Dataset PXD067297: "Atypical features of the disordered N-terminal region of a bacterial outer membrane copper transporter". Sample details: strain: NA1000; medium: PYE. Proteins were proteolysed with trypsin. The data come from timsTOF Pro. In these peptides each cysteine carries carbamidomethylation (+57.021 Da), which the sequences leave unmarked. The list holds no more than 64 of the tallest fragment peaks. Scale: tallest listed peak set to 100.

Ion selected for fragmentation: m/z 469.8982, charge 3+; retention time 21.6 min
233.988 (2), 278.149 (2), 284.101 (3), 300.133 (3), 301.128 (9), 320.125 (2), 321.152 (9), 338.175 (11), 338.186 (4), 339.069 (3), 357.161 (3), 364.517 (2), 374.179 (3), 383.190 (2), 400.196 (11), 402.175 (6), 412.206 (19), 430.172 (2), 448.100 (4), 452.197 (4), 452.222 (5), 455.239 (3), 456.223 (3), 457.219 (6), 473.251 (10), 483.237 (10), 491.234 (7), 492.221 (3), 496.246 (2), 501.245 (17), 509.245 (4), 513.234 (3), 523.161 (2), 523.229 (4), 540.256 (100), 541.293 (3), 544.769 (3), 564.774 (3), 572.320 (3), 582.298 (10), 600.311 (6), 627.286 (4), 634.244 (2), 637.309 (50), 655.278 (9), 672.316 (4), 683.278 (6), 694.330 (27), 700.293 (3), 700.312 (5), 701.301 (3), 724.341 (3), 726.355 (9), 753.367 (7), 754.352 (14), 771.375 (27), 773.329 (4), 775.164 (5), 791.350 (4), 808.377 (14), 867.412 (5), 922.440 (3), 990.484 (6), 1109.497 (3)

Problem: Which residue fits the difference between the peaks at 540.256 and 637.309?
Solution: A gap of 97.053 fits proline (P), residue mass 97.053.

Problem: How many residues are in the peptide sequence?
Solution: It has 12 residues.

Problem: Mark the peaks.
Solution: y4+ (540.256), y5+ +P (637.309), y6+ +G (694.330), y7+ +N (808.377), b3+ +VYH (400.196), b4+ +T (501.245), b5+ +V (600.311), b7+ +NG (771.375), y2-NH3+ (321.152), y3-NH3+ (452.197), y4-NH3+ (523.229), y7-NH3+ (791.350), y9-H2O+ (990.484), b4-H2O+ (483.237), b5-H2O+ (582.298), b7-H2O+ (753.367), b7-NH3+ (754.352), b9-NH3+ (922.440), a4+ (473.251), a5+ (572.320), int YH (301.128), int YHT (402.175), int HTVN (452.222)

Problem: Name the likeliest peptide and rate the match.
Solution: VYHTVNGPAMYR
Estimated probability: 99%